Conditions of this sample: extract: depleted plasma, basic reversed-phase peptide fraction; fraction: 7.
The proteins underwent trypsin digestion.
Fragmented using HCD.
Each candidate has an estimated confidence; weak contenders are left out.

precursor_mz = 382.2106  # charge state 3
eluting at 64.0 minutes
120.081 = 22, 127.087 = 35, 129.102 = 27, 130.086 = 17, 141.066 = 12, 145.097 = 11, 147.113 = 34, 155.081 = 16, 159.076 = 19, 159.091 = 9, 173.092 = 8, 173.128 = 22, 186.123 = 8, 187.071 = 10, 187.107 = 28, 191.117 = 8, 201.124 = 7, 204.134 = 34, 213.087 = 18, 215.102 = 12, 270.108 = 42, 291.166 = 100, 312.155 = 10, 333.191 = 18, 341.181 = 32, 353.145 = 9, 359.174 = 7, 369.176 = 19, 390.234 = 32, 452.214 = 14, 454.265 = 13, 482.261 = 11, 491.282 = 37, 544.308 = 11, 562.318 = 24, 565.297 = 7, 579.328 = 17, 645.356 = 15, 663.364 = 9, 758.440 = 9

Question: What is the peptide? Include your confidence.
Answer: GPDVLTATVSGK
Posterior probability: 99%
Runners-up: none

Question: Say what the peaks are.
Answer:
127.087 a2
129.102 y1-H2O
130.086 y1-NH3
145.097 TA-CO internal
147.113 y1
155.081 b2
173.092 TA internal
173.128 TV-CO internal
186.123 y2-H2O
187.107 y2-NH3
201.124 TV internal
204.134 y2
213.087 PD internal
215.102 DV internal
270.108 b3
291.166 y3
312.155 PDV internal
341.181 a4
369.176 b4
390.234 y4
454.265 a5
482.261 b5
491.282 y5
544.308 y11²⁺
562.318 y6
565.297 b6-H2O
645.356 y7-H2O
663.364 y7
758.440 y8-H2O

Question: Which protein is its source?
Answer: Inter-alpha-trypsin inhibitor heavy chain H4 (ITIH4, Q14624), residues 501 to 512.

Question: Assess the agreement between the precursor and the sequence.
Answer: Against the calculated m/z of 382.2118, the error is -3.1 ppm.